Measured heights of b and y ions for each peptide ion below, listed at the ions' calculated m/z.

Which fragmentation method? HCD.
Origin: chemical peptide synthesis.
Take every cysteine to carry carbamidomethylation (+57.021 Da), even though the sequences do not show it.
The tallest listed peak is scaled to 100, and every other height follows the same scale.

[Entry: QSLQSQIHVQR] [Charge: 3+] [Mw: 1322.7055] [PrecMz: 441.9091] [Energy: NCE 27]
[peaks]
175.12 [10] (y1)
216.10 [20] (b2)
270.16 [23] (y4 2+)
303.18 [15] (y2)
326.70 [12] (y5 2+)
329.18 [13] (b3)
390.73 [5] (y6 2+)
402.25 [33] (y3)
434.24 [100] (y7 2+)
457.24 [2] (b4)
498.27 [29] (y8 2+)
539.30 [54] (y4)
554.81 [23] (y9 2+)
598.33 [14] (y10 2+)
652.39 [24] (y5)
780.45 [5] (y6)
867.48 [16] (y7)
995.54 [1] (y8)

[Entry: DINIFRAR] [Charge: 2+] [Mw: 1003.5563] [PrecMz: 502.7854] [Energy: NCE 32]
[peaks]
175.12 [12] (y1)
229.12 [11] (b2)
246.16 [4] (y2)
275.17 [1] (y4 2+)
331.71 [4] (y5 2+)
343.16 [15] (b3)
380.21 [4] (b6 2+)
388.73 [13] (y6 2+)
402.26 [1] (y3)
445.27 [100] (y7 2+)
456.25 [2] (b4)
549.33 [7] (y4)
662.41 [3] (y5)
759.41 [24] (b6)
776.45 [6] (y6)
830.45 [3] (b7)

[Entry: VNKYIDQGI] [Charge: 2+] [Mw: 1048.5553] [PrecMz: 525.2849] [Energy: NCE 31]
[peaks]
132.10 [80] (y1)
189.12 [100] (y2)
214.12 [37] (b2)
317.18 [18] (y3)
342.21 [29] (b3)
367.20 [6] (b6 2+)
432.21 [22] (y4)
459.74 [9] (b8 2+)
505.28 [68] (b4)
545.29 [6] (y5)
618.36 [52] (b5)
708.36 [9] (y6)
733.39 [31] (b6)
836.45 [71] (y7)
861.45 [9] (b7)
918.47 [19] (b8)
950.49 [69] (y8)

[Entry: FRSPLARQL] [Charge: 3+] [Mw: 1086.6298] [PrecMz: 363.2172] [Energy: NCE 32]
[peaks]
132.10 [3] (y1)
196.11 [8] (b3 2+)
244.63 [3] (b4 2+)
260.16 [4] (y2)
304.18 [27] (b2)
391.21 [70] (b3)
414.75 [10] (b7 2+)
416.26 [12] (y3)
470.79 [2] (y8 2+)
478.77 [3] (b8 2+)
487.30 [100] (y4)
600.38 [10] (y5)
601.35 [5] (b5)
672.38 [2] (b6)

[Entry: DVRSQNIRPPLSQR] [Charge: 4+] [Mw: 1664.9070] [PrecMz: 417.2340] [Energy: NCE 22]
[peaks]
175.12 [2] (y1)
186.11 [1] (b3 2+)
195.61 [3] (y3 2+)
215.10 [6] (b2)
293.65 [4] (b5 2+)
303.18 [7] (y2)
323.85 [11] (b8 3+)
349.20 [2] (y6 2+)
350.67 [4] (b6 2+)
356.20 [29] (b9 3+)
371.20 [2] (b3)
390.21 [63] (y3)
427.25 [27] (y7 2+)
455.25 [1] (b12 3+)
458.24 [3] (b4)
483.80 [26] (y8 2+)
484.61 [100] (y12 3+)
485.26 [48] (b8 2+)
503.29 [6] (y4)
517.63 [7] (y13 3+)
533.79 [16] (b9 2+)
540.82 [47] (y9 2+)
586.29 [7] (b5)
604.85 [1] (y10 2+)
638.86 [7] (b11 2+)
648.36 [10] (y11 2+)
697.40 [2] (y6)
700.34 [7] (b6)

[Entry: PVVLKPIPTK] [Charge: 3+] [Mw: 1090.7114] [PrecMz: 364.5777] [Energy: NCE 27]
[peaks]
147.11 [15] (y1)
173.11 [2] (y3 2+)
197.13 [45] (b2)
248.16 [13] (y2)
269.19 [1] (b5 2+)
278.18 [19] (y5 2+)
296.20 [46] (b3)
317.72 [9] (b6 2+)
342.23 [6] (y6 2+)
345.21 [100] (y3)
374.26 [6] (b7 2+)
398.77 [4] (y7 2+)
409.28 [8] (b4)
448.30 [13] (y8 2+)
458.30 [6] (y4)
497.84 [10] (y9 2+)
537.38 [3] (b5)
555.35 [28] (y5)
683.45 [7] (y6)
796.53 [6] (y7)

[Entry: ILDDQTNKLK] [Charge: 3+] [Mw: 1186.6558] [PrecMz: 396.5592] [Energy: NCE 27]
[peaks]
147.11 [14] (y1)
227.18 [7] (b2)
260.20 [7] (y2)
366.22 [7] (y6 2+)
388.29 [3] (y3)
423.74 [25] (y7 2+)
481.25 [76] (y8 2+)
502.33 [8] (y4)
537.79 [100] (y9 2+)
603.38 [18] (y5)
731.44 [8] (y6)
846.47 [14] (y7)
928.47 [6] (b8)
961.49 [13] (y8)

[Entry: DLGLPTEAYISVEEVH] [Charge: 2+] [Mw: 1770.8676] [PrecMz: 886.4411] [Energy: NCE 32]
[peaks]
156.08 [24] (y1)
229.12 [35] (b2)
255.15 [7] (y2)
286.14 [100] (b3)
384.19 [4] (y3)
513.23 [8] (y4)
612.30 [6] (y5)
687.33 [18] (y12 2+)
699.33 [22] (y6)
797.40 [1] (b8)
812.41 [11] (y7)
975.48 [11] (y8)
1046.52 [9] (y9)
1175.56 [5] (y10)
1276.61 [4] (y11)
1373.66 [22] (y12)

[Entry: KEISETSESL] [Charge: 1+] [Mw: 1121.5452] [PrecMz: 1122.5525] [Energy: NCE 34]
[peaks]
258.14 [55] (b2)
371.23 [100] (b3)
458.26 [53] (b4)
587.30 [80] (b5)
688.35 [70] (b6)
775.38 [65] (b7)
904.43 [79] (b8)
991.46 [67] (b9)

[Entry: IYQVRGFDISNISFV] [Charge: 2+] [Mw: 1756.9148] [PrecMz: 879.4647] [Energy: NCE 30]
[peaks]
118.09 [4] (y1)
265.15 [76] (y2)
277.15 [18] (b2)
352.19 [20] (y3)
405.21 [18] (b3)
465.27 [5] (y4)
490.25 [17] (b8 2+)
546.80 [12] (b9 2+)
590.31 [10] (b10 2+)
647.33 [28] (b11 2+)
660.38 [20] (b5)
703.88 [41] (b12 2+)
717.40 [4] (b6)
747.39 [15] (b13 2+)
864.47 [19] (b7)
979.50 [94] (b8)
1092.58 [62] (b9)
1179.62 [41] (b10)
1254.65 [7] (y11)
1293.66 [100] (b11)
1353.72 [5] (y12)
1406.74 [41] (b12)
1481.77 [5] (y13)
1493.77 [32] (b13)
1640.84 [3] (b14)

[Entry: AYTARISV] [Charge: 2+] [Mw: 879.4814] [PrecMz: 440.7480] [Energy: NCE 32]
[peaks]
118.09 [7] (y1)
205.12 [4] (y2)
235.11 [10] (b2)
336.16 [2] (b3)
474.30 [4] (y4)
545.34 [21] (y5)
563.29 [4] (b5)
646.39 [100] (y6)
763.41 [2] (b7)
809.45 [6] (y7)

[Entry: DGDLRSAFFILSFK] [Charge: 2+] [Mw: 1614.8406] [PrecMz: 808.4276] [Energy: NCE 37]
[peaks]
147.11 [49] (y1)
173.06 [2] (b2)
288.08 [8] (b3)
294.18 [48] (y2)
381.21 [49] (y3)
401.17 [1] (b4)
431.71 [4] (b8 2+)
494.30 [20] (y4)
505.24 [8] (b9 2+)
557.27 [5] (b5)
561.78 [1] (b10 2+)
607.38 [4] (y5)
644.30 [2] (b6)
664.89 [26] (y11 2+)
715.34 [8] (b7)
722.40 [15] (y12 2+)
750.91 [5] (y13 2+)
754.45 [3] (y6)
862.41 [50] (b8)
901.52 [1] (y7)
1009.47 [100] (b9)
1059.59 [5] (y9)
1122.56 [53] (b10)
1235.64 [16] (b11)
1322.67 [15] (b12)
1469.74 [2] (b13)